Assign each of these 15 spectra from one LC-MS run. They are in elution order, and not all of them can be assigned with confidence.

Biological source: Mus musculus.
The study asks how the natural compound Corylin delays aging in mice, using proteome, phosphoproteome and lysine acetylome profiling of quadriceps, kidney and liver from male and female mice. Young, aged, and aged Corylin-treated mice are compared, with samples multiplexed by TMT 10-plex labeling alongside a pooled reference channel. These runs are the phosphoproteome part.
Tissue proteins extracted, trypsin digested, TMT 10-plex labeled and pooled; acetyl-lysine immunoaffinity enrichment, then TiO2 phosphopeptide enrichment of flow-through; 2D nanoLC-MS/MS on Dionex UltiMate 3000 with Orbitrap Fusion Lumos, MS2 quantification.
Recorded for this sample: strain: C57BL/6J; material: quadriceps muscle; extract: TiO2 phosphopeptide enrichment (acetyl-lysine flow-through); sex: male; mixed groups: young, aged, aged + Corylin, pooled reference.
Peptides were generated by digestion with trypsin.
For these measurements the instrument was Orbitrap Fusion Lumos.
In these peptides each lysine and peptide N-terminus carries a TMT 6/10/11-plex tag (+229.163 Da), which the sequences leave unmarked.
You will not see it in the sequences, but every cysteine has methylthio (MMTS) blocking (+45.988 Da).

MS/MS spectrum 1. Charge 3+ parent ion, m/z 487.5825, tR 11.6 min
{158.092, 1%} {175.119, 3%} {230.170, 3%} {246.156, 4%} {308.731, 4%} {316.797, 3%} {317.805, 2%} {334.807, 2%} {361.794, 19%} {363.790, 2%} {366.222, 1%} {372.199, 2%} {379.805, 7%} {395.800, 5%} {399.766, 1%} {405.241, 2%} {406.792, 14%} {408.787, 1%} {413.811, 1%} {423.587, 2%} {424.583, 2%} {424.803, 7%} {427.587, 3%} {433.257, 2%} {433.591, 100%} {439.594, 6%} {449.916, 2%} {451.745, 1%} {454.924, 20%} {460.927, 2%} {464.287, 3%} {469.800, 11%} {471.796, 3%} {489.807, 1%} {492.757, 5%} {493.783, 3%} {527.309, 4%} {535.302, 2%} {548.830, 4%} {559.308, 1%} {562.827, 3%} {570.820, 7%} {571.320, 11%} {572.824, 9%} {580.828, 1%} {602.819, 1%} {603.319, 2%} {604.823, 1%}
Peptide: M[Oxidation]KQEGS[Phospho]AR
Assignment confidence: fairly high, 90%
Theoretical neutral mass: 1459.7260 Da | Mass error: -0.2 ppm
Labelled peaks:
y1: 175.119
y2: 246.156
y1-NH3: 158.092
y4-H3PO4: 372.199
y7-H3PO4(2+): 493.783
b6-H3PO4(2+): 559.308
precursor-H3PO4(3+): 454.924
whole tag: 230.170

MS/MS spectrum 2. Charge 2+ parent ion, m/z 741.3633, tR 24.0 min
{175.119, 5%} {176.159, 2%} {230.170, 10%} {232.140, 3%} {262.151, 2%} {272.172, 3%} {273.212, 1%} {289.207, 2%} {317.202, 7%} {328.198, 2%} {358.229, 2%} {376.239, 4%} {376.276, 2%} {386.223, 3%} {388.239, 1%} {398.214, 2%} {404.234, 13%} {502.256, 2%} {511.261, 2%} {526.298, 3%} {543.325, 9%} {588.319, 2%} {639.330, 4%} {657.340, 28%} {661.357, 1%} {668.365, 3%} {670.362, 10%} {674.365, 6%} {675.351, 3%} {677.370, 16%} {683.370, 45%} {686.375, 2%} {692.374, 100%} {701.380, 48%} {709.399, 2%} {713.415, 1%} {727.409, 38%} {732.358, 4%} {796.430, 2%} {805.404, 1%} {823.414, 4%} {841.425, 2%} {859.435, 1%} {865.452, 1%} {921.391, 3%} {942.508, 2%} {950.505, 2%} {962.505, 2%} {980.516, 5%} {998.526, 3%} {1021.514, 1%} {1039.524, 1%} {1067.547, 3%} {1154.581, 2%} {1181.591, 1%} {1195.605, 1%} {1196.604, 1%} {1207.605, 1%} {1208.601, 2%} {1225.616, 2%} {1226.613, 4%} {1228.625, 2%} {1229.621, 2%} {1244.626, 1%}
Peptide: SSPSS[Phospho]PSPTLGR
Assignment confidence: fairly high, 95%
Theoretical neutral mass: 1480.7126 Da | Mass error: -0.4 ppm
Labelled peaks:
y1: 175.119
y2: 232.140
y5: 543.325
y7: 727.409
b1: 317.202
b2: 404.234
b4: 588.319
y3-NH3: 328.198
y5-NH3: 526.298
y7-H2O: 709.399
y8-H3PO4: 796.430
y10-H3PO4: 980.516
y11-H3PO4: 1067.547
b2-H2O: 386.223
b5-H3PO4: 657.340
b7-H3PO4: 841.425
b7-H2O: 921.391
b9-H3PO4: 1039.524
a1: 289.207
a2: 376.239
precursor-H3PO4(2+): 692.374
precursor-H2O(2+): 732.358
whole tag: 230.170

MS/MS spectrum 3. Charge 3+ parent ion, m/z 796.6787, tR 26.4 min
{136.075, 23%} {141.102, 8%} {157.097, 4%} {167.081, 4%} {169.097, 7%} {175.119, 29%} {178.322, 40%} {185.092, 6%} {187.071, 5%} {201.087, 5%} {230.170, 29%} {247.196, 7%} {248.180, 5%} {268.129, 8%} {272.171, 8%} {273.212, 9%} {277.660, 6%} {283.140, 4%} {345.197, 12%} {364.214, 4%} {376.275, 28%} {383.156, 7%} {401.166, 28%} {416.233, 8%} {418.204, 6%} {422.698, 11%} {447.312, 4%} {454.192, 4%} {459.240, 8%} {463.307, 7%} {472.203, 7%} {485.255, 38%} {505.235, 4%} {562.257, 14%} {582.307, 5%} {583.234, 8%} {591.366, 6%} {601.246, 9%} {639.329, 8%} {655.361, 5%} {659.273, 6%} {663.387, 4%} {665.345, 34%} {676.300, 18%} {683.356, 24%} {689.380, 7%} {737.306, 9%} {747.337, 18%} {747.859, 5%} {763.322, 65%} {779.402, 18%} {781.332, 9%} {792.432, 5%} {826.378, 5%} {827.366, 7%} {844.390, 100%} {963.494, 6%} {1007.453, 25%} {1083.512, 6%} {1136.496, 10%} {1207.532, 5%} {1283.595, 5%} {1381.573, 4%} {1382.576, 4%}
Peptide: DAS[Phospho]PTPSTDAEYPANGSGADR
Assignment confidence: high, 99%
Theoretical neutral mass: 2387.0117 Da | Mass error: +1.1 ppm
Labelled peaks:
y1: 175.119
y4: 418.204
y5: 505.235
y6: 562.257
y7: 676.300
y8: 747.337
y9: 844.390
y9(2+): 422.698
y10: 1007.453
y11: 1136.496
y12: 1207.532
b1: 345.197
b2: 416.233
b3: 583.234
b5: 781.332
b11: 1381.573
y7-NH3: 659.273
y9-H2O: 826.378
y9-NH3: 827.366
b3-H3PO4: 485.255
b4-H3PO4: 582.307
b5-H3PO4: 683.356
b5-H2O: 763.322
b9-H3PO4: 1083.512
b11-H3PO4: 1283.595
int(PA-CO): 141.102
int(PS-CO): 157.097
int(PS-H2O): 167.081
int(PA): 169.097
int(PS): 185.092
int(DA): 187.071
int(AE): 201.087
int(PAN): 283.140
int(PSTD): 401.166
int(PSTDA): 472.203
int(PSTDAE): 601.246
imm(Y): 136.075
whole tag: 230.170
b11 iso1: 1382.576

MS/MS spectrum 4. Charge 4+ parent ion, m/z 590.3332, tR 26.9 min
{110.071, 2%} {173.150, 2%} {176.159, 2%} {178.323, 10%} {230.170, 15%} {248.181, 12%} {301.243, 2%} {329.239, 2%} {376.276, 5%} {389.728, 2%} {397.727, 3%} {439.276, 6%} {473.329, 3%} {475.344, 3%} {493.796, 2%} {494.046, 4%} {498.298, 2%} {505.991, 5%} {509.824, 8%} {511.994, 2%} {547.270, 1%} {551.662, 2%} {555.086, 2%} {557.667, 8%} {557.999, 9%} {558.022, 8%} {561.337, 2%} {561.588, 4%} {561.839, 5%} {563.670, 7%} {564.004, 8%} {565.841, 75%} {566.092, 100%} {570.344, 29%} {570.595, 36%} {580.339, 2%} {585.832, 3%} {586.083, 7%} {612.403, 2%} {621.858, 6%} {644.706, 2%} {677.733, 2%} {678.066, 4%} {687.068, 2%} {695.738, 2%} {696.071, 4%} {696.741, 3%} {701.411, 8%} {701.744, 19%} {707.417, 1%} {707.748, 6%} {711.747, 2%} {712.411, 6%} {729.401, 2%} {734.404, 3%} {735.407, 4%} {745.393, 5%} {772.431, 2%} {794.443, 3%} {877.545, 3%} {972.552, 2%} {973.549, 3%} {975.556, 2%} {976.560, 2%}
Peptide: VTAEDKGT[Phospho]GNKNK
Assignment confidence: fairly high, 90%
Theoretical neutral mass: 2357.3127 Da | Mass error: -3.8 ppm
Labelled peaks:
y1: 376.276
y5(2+): 509.824
b1: 329.239
b5: 745.393
b7(2+): 580.339
b8-H3PO4(2+): 621.858
a1: 301.243
a3: 473.329
precursor-H3PO4(4+): 565.841
precursor-H2O(4+): 585.832
precursor-NH3(4+): 586.083
whole tag: 230.170
precursor-H3PO4(4+) iso1: 566.092

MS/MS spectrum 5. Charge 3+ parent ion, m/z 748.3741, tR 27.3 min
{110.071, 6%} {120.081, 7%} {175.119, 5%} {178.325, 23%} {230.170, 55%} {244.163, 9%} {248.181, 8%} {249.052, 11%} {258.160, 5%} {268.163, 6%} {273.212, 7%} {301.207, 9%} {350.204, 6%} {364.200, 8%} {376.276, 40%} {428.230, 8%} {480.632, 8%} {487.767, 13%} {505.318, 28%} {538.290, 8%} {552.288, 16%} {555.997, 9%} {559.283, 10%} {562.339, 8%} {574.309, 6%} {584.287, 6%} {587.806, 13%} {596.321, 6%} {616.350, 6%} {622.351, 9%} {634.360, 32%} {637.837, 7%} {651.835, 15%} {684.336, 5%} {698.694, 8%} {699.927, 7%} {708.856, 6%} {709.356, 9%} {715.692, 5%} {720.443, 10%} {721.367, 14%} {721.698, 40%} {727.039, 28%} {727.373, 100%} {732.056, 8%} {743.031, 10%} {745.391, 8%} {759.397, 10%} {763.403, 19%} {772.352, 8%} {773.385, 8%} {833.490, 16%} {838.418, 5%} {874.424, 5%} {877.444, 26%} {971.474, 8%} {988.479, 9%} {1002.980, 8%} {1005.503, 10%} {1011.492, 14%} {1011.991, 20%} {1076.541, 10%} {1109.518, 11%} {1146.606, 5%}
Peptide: ERM[Oxidation]EQFTAQNEEEK
Assignment confidence: high, 99%
Theoretical neutral mass: 2242.0942 Da | Mass error: +2.8 ppm
Labelled peaks:
y1: 376.276
y2: 505.318
y3: 634.360
y4: 763.403
y5: 877.444
y6: 1005.503
y7: 1076.541
b2(2+): 258.160
b7(2+): 584.287
y3-H2O: 616.350
y4-H2O: 745.391
y6-NH3: 988.479
b4-H2O: 773.385
precursor-CH4SO(3+): 727.039
imm(F): 120.081
whole tag: 230.170

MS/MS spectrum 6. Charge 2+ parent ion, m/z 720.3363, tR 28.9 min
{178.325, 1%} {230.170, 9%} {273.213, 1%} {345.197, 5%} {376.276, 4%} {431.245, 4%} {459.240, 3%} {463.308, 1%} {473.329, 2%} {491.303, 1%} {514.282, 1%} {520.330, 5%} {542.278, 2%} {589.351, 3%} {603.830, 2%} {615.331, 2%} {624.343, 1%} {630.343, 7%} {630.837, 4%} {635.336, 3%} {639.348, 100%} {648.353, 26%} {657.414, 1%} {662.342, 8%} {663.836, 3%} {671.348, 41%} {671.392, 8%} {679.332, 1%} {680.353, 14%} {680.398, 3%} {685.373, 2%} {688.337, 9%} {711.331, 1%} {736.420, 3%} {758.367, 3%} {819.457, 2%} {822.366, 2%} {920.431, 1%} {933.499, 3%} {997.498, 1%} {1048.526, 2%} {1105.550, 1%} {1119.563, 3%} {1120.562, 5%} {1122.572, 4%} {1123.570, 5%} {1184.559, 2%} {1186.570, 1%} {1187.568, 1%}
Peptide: DNM[Oxidation]FS[Phospho]GSK
Assignment confidence: high, 99%
Theoretical neutral mass: 1438.6569 Da | Mass error: +0.8 ppm
Labelled peaks:
y1: 376.276
y2: 463.308
y3: 520.330
b1: 345.197
b2: 459.240
y4-H3PO4: 589.351
y5-H3PO4: 736.420
y7-H3PO4: 997.498
b3-CH4SO: 542.278
b5-H3PO4: 822.366
a2: 431.245
precursor-H3PO4(2+): 671.348
precursor-CH4SO(2+): 688.337
precursor-H2O(2+): 711.331
whole tag: 230.170

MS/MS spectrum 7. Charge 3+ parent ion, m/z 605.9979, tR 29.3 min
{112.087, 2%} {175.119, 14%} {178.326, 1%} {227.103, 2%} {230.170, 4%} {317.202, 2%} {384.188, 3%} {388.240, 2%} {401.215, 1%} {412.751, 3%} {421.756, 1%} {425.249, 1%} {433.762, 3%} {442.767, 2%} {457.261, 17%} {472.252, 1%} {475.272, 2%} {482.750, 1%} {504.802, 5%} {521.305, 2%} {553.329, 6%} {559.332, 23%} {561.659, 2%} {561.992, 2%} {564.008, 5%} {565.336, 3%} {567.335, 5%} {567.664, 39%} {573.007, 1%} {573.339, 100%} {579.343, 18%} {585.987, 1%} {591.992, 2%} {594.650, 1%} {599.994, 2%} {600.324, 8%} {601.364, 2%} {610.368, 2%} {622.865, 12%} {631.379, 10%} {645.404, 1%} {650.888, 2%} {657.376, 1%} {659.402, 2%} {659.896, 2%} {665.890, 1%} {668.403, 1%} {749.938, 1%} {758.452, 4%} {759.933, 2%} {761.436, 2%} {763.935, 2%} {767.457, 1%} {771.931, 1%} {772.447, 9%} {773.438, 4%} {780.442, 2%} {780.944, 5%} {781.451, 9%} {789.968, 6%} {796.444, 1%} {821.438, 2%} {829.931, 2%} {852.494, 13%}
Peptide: SAS[Phospho]PRRPGLLAPER
Assignment confidence: high, 99%
Theoretical neutral mass: 1814.9719 Da | Mass error: -0.0 ppm
Labelled peaks:
y1: 175.119
y3: 401.215
y4: 472.252
y8: 852.494
y9(2+): 504.802
y11(2+): 631.379
b1: 317.202
b2: 388.240
b6(2+): 482.750
b13(2+): 821.438
y3-NH3: 384.188
y11-NH3(2+): 622.865
y12-H3PO4(2+): 665.890
b3-H3PO4: 457.261
b6-H3PO4(2+): 433.762
b11-H3PO4(2+): 659.402
b13-H3PO4(2+): 772.447
precursor-H3PO4(3+): 573.339
precursor-H2O(3+): 599.994
precursor-NH3(3+): 600.324
int(PE): 227.103
imm(R-NH3): 112.087
whole tag: 230.170

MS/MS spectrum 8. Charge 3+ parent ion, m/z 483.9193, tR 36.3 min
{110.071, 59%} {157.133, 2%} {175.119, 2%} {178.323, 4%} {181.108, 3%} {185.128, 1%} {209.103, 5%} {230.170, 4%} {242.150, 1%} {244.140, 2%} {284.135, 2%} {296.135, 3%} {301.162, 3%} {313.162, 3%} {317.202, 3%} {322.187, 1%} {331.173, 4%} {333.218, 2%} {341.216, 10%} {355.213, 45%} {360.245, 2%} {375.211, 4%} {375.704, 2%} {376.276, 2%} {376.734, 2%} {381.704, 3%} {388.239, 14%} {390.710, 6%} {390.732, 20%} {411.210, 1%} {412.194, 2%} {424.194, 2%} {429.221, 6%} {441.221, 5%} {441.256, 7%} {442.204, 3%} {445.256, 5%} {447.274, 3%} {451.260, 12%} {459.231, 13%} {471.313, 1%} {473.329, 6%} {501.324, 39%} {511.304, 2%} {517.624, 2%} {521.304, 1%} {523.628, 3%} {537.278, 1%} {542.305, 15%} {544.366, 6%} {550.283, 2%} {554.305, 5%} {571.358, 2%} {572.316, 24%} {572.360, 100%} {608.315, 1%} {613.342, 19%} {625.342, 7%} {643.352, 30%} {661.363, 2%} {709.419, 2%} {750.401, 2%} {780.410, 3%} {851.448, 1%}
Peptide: SALAHALQSS[Phospho]R
Assignment confidence: medium, 80%
Other possibilities: SALAHALQS[Phospho]SR (very low, 20%)
These differ only in where the modification sits.
Labelled peaks (first sequence):
y1: 175.119
b1: 317.202
b2: 388.239
b3: 501.324
b4: 572.360
b5: 709.419
b5(2+): 355.213
b6(2+): 390.732
b7(2+): 447.274
b8(2+): 511.304
y2-H3PO4: 244.140
y3-H3PO4: 331.173
y4-H3PO4: 459.231
y5-H3PO4: 572.316
y6-H3PO4: 643.352
y7-H3PO4: 780.410
y7-H3PO4(2+): 390.710
y8-H3PO4: 851.448
a2: 360.245
a3: 473.329
a4: 544.366
precursor-H3PO4(3+): 451.260
int(AL-CO): 157.133
int(AH-CO): 181.108
int(AL): 185.128
int(AH): 209.103
int(LQ): 242.150
int(LAH): 322.187
imm(H): 110.071
whole tag: 230.170

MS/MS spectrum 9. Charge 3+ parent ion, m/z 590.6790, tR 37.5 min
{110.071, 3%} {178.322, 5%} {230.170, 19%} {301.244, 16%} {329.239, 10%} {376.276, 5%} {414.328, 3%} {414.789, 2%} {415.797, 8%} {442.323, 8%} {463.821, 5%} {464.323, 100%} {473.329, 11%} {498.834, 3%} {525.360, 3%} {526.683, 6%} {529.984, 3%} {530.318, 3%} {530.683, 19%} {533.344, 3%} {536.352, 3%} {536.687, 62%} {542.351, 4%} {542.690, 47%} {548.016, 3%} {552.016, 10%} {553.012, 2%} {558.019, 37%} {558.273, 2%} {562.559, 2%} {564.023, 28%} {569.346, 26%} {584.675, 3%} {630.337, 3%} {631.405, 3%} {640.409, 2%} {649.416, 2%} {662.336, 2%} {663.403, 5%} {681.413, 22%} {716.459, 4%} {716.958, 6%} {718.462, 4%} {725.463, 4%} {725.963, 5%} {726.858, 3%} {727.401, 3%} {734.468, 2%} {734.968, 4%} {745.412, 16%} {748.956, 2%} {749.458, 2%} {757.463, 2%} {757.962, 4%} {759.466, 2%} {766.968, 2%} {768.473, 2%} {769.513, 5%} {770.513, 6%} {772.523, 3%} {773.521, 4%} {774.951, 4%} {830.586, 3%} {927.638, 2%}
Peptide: VLM[Oxidation]SS[Phospho]PPKK
Assignment confidence: fairly high, 95%
Theoretical neutral mass: 1769.0131 Da | Mass error: +1.2 ppm
Labelled peaks:
y1: 376.276
y3: 830.586
y3(2+): 415.797
y4: 927.638
y4(2+): 464.323
b1: 329.239
b2: 442.323
y5-H3PO4(2+): 498.834
y6-H3PO4(2+): 542.351
b3-CH4SO: 525.360
b5-H3PO4: 745.412
a1: 301.244
a2: 414.328
precursor-H3PO4(3+): 558.019
precursor-CH4SO(3+): 569.346
precursor-H2O(3+): 584.675
whole tag: 230.170

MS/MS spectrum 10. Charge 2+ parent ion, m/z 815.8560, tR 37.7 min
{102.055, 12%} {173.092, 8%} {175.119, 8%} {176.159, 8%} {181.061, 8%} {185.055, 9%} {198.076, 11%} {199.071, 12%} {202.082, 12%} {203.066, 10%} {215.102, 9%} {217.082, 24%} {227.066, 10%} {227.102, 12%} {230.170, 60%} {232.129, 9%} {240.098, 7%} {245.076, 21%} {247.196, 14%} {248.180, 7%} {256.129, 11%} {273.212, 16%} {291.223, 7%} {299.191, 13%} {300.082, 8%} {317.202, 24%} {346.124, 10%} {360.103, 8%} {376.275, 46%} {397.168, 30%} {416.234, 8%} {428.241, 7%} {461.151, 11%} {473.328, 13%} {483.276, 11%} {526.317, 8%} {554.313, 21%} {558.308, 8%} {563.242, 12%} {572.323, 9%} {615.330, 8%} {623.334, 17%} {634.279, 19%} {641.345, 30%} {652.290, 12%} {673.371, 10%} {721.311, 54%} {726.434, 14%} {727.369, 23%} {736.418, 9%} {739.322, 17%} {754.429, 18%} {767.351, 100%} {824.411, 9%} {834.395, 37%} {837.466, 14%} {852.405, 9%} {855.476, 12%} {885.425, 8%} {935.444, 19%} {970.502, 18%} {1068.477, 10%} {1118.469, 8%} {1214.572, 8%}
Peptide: S[Phospho]PSASITDEDSNV
Assignment confidence: high, 98%
Theoretical neutral mass: 1629.6974 Da | Mass error: +0.0 ppm
Labelled peaks:
y2: 232.129
b1: 397.168
b4: 652.290
b5: 739.322
b6: 852.405
b8: 1068.477
y2-NH3: 215.102
b3-H3PO4: 483.276
b3-H2O: 563.242
b4-H3PO4: 554.313
b4-H2O: 634.279
b5-H3PO4: 641.345
b5-H2O: 721.311
b6-H3PO4: 754.429
b6-H2O: 834.395
b7-H3PO4: 855.476
b7-H2O: 935.444
b8-H3PO4: 970.502
b10-H3PO4: 1214.572
a6: 824.411
int(PSA): 256.129
int(TDE): 346.124
int(DED): 360.103
int(TDED): 461.151
imm(E): 102.055
whole tag: 230.170

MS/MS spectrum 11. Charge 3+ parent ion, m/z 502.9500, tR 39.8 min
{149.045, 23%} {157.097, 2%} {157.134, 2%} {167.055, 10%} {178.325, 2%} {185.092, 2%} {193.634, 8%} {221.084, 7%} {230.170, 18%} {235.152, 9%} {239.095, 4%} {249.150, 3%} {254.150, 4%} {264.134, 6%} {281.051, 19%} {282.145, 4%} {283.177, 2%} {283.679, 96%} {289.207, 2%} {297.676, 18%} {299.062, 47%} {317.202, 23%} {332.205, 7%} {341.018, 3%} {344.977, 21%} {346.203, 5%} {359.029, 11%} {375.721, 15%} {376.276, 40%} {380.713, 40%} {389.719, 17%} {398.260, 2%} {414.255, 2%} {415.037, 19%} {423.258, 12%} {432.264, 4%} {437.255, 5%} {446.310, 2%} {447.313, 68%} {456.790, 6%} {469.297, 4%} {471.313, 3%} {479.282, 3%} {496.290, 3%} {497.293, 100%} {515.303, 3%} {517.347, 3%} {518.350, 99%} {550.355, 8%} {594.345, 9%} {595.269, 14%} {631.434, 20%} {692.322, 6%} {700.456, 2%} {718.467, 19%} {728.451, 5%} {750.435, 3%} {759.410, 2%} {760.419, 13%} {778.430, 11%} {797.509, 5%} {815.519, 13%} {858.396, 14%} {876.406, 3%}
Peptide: SPT[Phospho]PPSIAAK
Assignment confidence: high, 98%
Theoretical neutral mass: 1505.8260 Da | Mass error: +1.4 ppm
Labelled peaks:
y1: 376.276
y2: 447.313
y3: 518.350
y4: 631.434
y5: 718.467
y6: 815.519
y7(2+): 456.790
b1: 317.202
b2: 414.255
b3: 595.269
b4: 692.322
b6: 876.406
y5-H2O: 700.456
y6-H2O: 797.509
b3-H3PO4: 497.293
b4-H3PO4: 594.345
b6-H3PO4: 778.430
b6-H2O: 858.396
a1: 289.207
int(PS-CO): 157.097
int(PS): 185.092
int(PPS-H2O): 264.134
int(PPS): 282.145
whole tag: 230.170

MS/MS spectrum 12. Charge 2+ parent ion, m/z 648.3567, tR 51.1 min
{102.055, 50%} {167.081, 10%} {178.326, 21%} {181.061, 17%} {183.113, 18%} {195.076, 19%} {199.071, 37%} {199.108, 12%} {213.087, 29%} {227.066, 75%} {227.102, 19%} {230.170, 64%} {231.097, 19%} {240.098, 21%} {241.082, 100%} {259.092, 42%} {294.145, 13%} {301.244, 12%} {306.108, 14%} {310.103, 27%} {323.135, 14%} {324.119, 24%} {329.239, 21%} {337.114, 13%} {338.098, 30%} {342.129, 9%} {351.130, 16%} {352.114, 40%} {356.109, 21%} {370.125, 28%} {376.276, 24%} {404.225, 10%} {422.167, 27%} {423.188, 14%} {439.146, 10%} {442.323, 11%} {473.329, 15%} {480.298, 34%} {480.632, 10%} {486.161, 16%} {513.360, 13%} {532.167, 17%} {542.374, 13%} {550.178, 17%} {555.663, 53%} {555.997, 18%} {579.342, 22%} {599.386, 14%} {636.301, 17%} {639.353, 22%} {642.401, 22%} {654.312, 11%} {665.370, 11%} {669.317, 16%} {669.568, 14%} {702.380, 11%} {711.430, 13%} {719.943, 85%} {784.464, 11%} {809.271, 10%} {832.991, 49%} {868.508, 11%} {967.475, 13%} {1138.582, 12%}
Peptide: VLAECEK
Assignment confidence: fairly high, 90%
Theoretical neutral mass: 1294.7031 Da | Mass error: -3.3 ppm
Labelled peaks:
y1: 376.276
y3: 654.312
y6: 967.475
b1: 329.239
b2: 442.323
b3: 513.360
b4: 642.401
y3-H2O: 636.301
a1: 301.244
precursor-H2O(2+): 639.353
imm(E): 102.055
whole tag: 230.170

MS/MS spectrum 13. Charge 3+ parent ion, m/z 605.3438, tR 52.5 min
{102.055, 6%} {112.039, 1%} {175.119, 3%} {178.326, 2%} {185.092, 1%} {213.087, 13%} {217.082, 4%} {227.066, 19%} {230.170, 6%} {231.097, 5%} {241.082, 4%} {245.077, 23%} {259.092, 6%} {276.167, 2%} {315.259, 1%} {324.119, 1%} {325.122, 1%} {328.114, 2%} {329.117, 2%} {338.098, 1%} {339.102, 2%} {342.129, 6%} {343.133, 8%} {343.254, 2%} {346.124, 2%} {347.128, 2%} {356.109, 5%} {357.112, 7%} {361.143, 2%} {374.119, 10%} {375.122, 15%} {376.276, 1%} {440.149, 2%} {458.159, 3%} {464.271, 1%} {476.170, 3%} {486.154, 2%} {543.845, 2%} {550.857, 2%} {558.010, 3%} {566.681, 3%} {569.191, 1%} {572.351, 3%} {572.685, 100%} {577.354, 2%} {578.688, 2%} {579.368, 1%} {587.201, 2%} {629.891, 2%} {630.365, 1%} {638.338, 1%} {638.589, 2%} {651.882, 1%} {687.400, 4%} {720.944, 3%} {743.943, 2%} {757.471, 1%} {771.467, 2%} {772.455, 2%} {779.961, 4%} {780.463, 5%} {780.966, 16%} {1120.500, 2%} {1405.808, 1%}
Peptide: IASELKGTIS[Phospho]TR
Assignment confidence: fairly high, 95%
Theoretical neutral mass: 1813.0116 Da | Mass error: -1.1 ppm
Labelled peaks:
y1: 175.119
y2: 276.167
b1: 343.254
b4: 630.365
b6(2+): 550.857
b7(2+): 579.368
b8(2+): 629.891
y8-H3PO4(2+): 543.845
y10-H3PO4(2+): 651.882
y11-H3PO4(2+): 687.400
b10-H3PO4(2+): 720.944
b11-H3PO4(2+): 771.467
a1: 315.259
precursor-H3PO4(3+): 572.685
imm(E): 102.055
whole tag: 230.170

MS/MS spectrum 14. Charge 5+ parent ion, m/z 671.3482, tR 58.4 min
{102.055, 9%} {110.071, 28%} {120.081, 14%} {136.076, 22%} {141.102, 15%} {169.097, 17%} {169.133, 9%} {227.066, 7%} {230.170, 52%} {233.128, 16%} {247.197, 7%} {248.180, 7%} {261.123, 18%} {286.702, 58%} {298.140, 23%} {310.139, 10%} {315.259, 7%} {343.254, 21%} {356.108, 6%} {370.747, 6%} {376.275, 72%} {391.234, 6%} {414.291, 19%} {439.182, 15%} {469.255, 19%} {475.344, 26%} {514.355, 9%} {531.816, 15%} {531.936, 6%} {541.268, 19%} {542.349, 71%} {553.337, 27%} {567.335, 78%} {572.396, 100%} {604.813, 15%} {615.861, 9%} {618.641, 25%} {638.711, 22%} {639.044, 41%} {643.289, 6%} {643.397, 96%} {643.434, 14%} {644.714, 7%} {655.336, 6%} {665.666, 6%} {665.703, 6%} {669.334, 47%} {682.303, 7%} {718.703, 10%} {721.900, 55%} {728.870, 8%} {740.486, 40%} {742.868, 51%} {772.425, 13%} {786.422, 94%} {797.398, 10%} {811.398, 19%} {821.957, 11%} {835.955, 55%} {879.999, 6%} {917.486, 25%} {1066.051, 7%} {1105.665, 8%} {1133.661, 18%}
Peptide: GPARPSLPGAPPDEVYLSDS[Phospho]PAEPAPVK
Assignment confidence: low, 40%
Other possibilities: GPARPSLPGAPPDEVYLS[Phospho]DSPAEPAPVK (low, 40%); GPARPSLPGAPPDEVY[Phospho]LSDSPAEPAPVK (very low, 5%)
These differ only in where the modification sits.
Labelled peaks (first sequence):
y1: 376.275
y2: 475.344
y3: 572.396
y3(2+): 286.702
y4: 643.434
y5: 740.486
y5(2+): 370.747
b9(2+): 531.816
b10: 1133.661
b10(2+): 567.335
b11(2+): 615.861
b13(2+): 721.900
b14(2+): 786.422
b15(2+): 835.955
b16(2+): 917.486
b19-H2O(2+): 1066.051
a10: 1105.665
int(PA-CO): 141.102
int(PA): 169.097
int(PAE): 298.140
int(PPD): 310.139
int(PPDE): 439.182
imm(E): 102.055
imm(Y): 136.076
whole tag: 230.170

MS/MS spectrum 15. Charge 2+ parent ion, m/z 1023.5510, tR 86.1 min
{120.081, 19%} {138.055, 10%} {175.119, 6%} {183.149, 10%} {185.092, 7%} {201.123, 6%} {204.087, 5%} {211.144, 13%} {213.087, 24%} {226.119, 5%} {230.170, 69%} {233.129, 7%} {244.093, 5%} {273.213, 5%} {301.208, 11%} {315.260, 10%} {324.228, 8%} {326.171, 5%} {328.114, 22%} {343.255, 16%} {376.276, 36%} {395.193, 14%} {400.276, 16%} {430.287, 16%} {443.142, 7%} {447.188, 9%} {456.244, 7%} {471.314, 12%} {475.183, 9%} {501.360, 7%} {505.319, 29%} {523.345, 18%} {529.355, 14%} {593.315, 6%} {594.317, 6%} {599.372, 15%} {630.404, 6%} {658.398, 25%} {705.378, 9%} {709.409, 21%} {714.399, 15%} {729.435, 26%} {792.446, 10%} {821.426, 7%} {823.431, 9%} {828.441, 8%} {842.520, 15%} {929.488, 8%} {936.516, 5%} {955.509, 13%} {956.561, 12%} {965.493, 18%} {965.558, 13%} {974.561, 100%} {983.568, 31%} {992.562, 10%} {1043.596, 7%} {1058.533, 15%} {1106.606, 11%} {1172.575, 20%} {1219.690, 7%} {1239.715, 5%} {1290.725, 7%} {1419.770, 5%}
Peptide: LSVEALNSLT[Phospho]GEFK
Assignment confidence: high, 98%
Theoretical neutral mass: 2045.0852 Da | Mass error: +1.1 ppm
Labelled peaks:
y1: 376.276
y2: 523.345
y4: 709.409
b1: 343.255
b2: 430.287
b3: 529.355
b4: 658.398
b5: 729.435
b6: 842.520
b7: 956.561
b8: 1043.596
y5-H3PO4: 792.446
y7-H3PO4: 992.562
y8-H3PO4: 1106.606
y9-H3PO4: 1219.690
y10-H3PO4: 1290.725
y11-H3PO4: 1419.770
b10-H3PO4: 1239.715
a1: 315.260
a3: 501.360
a4: 630.404
precursor-H3PO4(2+): 974.561
int(SL): 201.123
imm(F): 120.081
whole tag: 230.170